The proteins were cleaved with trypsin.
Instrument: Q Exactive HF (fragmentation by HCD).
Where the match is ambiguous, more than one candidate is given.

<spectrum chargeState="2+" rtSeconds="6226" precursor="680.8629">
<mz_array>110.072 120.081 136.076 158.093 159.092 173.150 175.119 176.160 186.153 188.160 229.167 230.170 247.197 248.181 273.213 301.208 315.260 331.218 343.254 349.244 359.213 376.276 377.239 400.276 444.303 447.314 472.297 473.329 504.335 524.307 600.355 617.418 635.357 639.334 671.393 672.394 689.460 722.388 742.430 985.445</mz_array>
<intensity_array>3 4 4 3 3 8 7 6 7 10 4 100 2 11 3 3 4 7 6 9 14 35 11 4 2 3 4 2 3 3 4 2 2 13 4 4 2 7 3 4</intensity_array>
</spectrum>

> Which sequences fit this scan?
(tmt)-FFDSGSDK(tmt)
Probability: 99%

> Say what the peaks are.
| m/z | ion |
|---|---|
| 120.081 | immonium F |
| 230.170 | cleaved tag |
| 349.244 | a1 |
| 376.276 | y1 |
| 377.239 | b1 |
| 524.307 | b2 |
| 635.357 | y4 |
| 639.334 | b3 |
| 722.388 | y5 |
| 985.445 | b7 |
Probable co-eluting peptide: (tmt)-ELQAALQK(tmt) (2+), giving b2 472.297, y2 504.335, b3 600.355, y3 617.418, b4 671.393, b5 742.430